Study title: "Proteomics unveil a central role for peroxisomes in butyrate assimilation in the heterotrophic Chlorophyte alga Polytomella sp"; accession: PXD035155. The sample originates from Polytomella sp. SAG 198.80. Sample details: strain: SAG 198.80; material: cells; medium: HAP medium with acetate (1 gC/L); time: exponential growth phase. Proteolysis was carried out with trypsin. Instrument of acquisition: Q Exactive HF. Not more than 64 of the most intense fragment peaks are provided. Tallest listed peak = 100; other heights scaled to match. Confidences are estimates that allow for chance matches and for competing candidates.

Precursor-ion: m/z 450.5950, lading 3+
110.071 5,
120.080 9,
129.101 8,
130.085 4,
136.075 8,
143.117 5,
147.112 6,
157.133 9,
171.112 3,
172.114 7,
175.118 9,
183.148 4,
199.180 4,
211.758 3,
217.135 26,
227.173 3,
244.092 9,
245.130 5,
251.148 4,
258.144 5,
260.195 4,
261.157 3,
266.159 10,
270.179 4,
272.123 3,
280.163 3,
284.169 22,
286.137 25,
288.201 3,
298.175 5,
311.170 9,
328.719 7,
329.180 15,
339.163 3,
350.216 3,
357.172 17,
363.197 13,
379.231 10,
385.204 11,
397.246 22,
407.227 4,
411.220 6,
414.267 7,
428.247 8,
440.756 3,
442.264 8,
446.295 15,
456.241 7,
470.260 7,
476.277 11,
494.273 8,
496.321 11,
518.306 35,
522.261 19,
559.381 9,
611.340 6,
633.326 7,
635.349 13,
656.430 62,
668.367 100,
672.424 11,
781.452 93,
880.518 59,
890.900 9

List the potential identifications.
IADGLVIGDVLHK
How sure: almost certain, 99%

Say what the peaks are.
110.071 = immonium H; 129.101 = y1-H2O; 130.085 = y1-NH3; 143.117 = int GL-CO; 147.112 = y1; 157.133 = a2; 171.112 = int GL; 244.092 = int ADG; 251.148 = int LH; 266.159 = y2-H2O; 270.179 = int GLV; 272.123 = int GDV; 284.169 = y2; 286.137 = int DGL; 329.180 = a4; 339.163 = b4-H2O; 350.216 = int VLH; 357.172 = b4; 385.204 = int DGLV; 442.264 = a5; 470.260 = b5; 496.321 = y4; 611.340 = y5; 668.367 = y6; 781.452 = y7; 880.518 = y8

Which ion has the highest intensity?
Assignment for m/z 668.367: y6, i.e. the last 6 residues (GDVLHK), charge 1+.

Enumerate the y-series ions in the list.
y1, y2, y4, y5, y6, y7 and y8.